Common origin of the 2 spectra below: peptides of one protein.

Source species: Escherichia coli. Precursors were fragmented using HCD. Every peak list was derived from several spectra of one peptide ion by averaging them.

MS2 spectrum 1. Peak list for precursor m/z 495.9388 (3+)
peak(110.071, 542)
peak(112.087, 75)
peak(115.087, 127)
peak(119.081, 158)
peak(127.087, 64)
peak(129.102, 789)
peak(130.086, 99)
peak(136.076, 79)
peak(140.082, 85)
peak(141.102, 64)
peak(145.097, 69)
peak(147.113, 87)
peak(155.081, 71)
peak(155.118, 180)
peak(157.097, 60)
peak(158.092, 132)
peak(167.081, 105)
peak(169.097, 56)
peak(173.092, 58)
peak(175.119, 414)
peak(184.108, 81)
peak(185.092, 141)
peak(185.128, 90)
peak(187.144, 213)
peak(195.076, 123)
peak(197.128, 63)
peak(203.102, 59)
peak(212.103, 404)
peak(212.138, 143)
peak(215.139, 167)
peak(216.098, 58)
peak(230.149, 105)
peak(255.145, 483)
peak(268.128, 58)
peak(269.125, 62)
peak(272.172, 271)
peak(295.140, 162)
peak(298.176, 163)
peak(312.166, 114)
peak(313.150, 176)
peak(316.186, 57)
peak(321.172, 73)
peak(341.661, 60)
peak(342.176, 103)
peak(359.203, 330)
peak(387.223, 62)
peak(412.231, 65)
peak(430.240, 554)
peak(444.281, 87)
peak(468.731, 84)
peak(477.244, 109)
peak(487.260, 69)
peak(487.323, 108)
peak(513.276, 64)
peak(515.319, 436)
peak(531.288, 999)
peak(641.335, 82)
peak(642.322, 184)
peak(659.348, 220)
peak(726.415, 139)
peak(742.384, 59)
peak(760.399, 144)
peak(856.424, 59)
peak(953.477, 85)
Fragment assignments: 112.087 -> imm R-NH3, 141.102 -> internal AP-CO, 145.097 -> internal TA-CO, 155.081 -> internal TA-H2O, 157.097 -> b3-H2O++, 158.092 -> y1-NH3, 167.081 -> internal SP-H2O, 169.097 -> internal AP, 173.092 -> internal TA, 175.119 -> y1, 184.108 -> internal PN-CO, 185.092 -> internal SP, 185.128 -> internal LA, 187.144 -> internal TL-CO, 197.128 -> internal TL-H2O, 203.102 -> internal TT, 212.103 -> internal PN, 212.138 -> b2-H2O, 215.139 -> internal TL, 216.098 -> internal NT, 230.149 -> b2, 255.145 -> y2-NH3, 272.172 -> y2, 295.140 -> internal PNT-H2O, 298.176 -> b6-NH3++, 313.150 -> internal PNT, 316.186 -> internal TTL, 321.172 -> y6-H2O++, 342.176 -> y3-NH3, 359.203 -> y3, 387.223 -> internal TTLA, 412.231 -> y4-H2O, 430.240 -> y4, 444.281 -> b4, 477.244 -> y9-H2O++, 487.323 -> a5, 513.276 -> y5-H2O, 515.319 -> b5, 531.288 -> y5, 641.335 -> y6-H2O, 642.322 -> y6-NH3, 659.348 -> y6, 726.415 -> b7, 742.384 -> y7-H2O, 760.399 -> y7, 856.424 -> y8-H2O, 953.477 -> y9-H2O
Candidate sequences:
1. KTTLAPNTQTASPR | 99%

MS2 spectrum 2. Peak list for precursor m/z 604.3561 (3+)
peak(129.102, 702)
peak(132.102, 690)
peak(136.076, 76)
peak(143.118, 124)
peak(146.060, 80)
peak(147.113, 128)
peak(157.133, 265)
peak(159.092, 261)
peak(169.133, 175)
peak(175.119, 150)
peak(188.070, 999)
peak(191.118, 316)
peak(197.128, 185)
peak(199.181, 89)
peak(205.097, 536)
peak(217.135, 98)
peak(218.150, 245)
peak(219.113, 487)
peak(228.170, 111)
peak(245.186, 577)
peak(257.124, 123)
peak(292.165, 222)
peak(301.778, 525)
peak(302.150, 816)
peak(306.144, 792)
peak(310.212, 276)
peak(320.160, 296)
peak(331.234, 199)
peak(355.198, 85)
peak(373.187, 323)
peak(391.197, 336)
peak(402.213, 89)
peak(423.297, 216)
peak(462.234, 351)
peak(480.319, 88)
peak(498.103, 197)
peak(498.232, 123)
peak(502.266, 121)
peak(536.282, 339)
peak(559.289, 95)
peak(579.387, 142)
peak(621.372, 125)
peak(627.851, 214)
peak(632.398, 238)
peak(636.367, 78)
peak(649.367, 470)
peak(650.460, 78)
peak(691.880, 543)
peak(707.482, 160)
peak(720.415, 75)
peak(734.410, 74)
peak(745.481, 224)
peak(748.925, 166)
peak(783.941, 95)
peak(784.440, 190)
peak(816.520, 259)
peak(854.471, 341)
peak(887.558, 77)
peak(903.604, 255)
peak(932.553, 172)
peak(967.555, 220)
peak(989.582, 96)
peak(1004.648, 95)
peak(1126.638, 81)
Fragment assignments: 132.102 -> y1, 143.118 -> a2, 245.186 -> y2, 536.282 -> b5, 621.372 -> a6, 627.851 -> b12++, 649.367 -> b6, 691.880 -> b13++, 783.941 -> b15++, 932.553 -> b9, 989.582 -> b10, 1126.638 -> b11
Candidate sequences:
1. LGVEHLVALGHQQIALL | 99%

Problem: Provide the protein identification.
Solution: Lactose operon repressor (lacI, P03023).

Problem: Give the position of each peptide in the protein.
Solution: LGVEHLVALGHQQIALL (169-185), KTTLAPNTQTASPR (327-340).

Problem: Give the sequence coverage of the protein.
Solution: A total of 31 of 360 residues (9%).